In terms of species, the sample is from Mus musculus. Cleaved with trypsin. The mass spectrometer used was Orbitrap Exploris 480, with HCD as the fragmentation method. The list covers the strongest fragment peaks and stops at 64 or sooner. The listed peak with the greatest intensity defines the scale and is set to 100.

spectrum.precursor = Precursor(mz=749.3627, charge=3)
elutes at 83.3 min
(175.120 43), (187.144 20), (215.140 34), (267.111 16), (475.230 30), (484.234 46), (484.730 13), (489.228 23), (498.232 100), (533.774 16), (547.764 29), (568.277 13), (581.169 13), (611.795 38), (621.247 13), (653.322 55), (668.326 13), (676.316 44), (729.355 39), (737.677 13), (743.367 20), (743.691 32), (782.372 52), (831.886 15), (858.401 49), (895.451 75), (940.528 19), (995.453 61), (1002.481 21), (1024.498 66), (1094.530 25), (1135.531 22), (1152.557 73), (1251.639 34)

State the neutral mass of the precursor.
Applying (m/z − 1.00728) × 3 yields 2245.066 Da.

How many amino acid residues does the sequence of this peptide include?
Peptide length = 18 residues.

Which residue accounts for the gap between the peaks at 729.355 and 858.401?
Gap: 129.046 | Match: glutamate (E) | Residue mass: 129.043

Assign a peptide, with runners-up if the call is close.
ELSQRDEHVQELESYIDR
Probability correct: 99%

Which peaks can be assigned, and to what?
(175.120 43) y1, (187.144 20) none, (215.140 34) a2, (267.111 16) EH internal, (475.230 30) none, (484.234 46) none, (484.730 13) none, (489.228 23) b8-18^2+, (498.232 100) b8^2+, (533.774 16) none, (547.764 29) b9^2+, (568.277 13) y9-17^2+, (581.169 13) none, (611.795 38) b10^2+, (621.247 13) none, (653.322 55) y5, (668.326 13) none, (676.316 44) b11^2+, (729.355 39) b6, (737.677 13) none, (743.367 20) precursor-18^3+, (743.691 32) precursor-17^3+, (782.372 52) y6, (831.886 15) b14-18^2+, (858.401 49) b7, (895.451 75) y7, (940.528 19) none, (995.453 61) b8, (1002.481 21) y16^2+, (1024.498 66) y8, (1094.530 25) b9, (1135.531 22) y9-17, (1152.557 73) y9, (1251.639 34) y10

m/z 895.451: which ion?
Ion y7 is the peak at m/z 895.451: the last 7 residues (LESYIDR), charge 1+.

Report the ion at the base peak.
m/z 498.232, ion b8^2+, the first 8 residues (ELSQRDEH), charge 2+.

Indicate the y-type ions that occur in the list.
y1, y5, y6, y7, y8, y9, y10 and y16.

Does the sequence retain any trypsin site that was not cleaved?
The number of missed sites is 1: after R5.